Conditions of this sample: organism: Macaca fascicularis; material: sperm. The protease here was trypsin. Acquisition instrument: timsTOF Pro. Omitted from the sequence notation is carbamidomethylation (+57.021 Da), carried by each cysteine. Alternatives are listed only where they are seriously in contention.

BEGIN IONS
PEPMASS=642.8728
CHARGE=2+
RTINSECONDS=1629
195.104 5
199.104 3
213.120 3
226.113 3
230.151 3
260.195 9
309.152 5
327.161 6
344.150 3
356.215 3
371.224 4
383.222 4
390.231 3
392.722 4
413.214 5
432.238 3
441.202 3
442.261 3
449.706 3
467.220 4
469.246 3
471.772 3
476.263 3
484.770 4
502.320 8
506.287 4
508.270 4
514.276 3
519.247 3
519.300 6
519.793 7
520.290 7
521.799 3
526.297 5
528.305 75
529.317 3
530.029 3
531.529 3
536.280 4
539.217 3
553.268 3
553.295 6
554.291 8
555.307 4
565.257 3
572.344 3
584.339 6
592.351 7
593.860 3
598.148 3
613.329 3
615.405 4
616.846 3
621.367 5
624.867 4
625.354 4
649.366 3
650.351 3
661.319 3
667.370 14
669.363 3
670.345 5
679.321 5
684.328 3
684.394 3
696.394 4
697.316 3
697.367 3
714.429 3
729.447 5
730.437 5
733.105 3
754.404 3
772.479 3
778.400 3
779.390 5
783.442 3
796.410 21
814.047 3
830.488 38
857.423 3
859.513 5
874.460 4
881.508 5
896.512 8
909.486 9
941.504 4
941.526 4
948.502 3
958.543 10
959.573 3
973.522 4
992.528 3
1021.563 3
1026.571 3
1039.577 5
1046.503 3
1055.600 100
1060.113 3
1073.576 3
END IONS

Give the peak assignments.
213.12 b2-NH3, 230.15 b2, 260.20 y2, 327.16 b6-NH3++, 356.22 y6-H2O++, 371.22 y3-H2O, 442.26 int(TNLL), 502.32 y4, 519.30 y9-H2O++, 519.79 y9-NH3++, 520.29 y9-NH3++ iso1, 528.31 y9++, 554.29 int(PQTNL), 592.35 y10++, 615.41 y5, 667.37 int(PQTNLL), 670.35 b6, 729.45 y6, 783.44 b7, 830.49 y7, 896.51 b8, 941.53 y8-NH3, 958.54 y8, 1055.60 y9

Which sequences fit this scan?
{"TKPQTNLLELK": "99%"}

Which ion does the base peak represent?
The peak at m/z 1055.600 is the ion y9, which here means the last 9 residues (PQTNLLELK), charge 1+.

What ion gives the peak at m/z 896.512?
The peak at m/z 896.512 is b8: the first 8 residues (TKPQTNLL), charge 1+.